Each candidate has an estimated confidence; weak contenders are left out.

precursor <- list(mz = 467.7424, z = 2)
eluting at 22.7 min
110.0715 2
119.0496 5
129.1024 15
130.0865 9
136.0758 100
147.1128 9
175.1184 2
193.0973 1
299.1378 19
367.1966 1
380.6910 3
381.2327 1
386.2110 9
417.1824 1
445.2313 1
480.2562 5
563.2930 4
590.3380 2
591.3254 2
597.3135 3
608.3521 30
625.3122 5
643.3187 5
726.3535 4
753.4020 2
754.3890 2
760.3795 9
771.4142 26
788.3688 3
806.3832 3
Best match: KGAC(cam)EITR
Chance of being right: 70%
Also possible: KKEEMNR 15%
Measured neutral mass: 933.470 Da
Interpreted peaks (top candidate): y1 175.1184, b7++ 380.6910, b7 760.3795, y7-H2O 788.3688, y7 806.3832

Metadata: The sample is from Homo sapiens. Recorded for this sample: run type: fraction series; material: kidney cortex biopsy, pooled; fraction: gel slice 06. enzyme=trypsin. Data acquired on Q Exactive HF.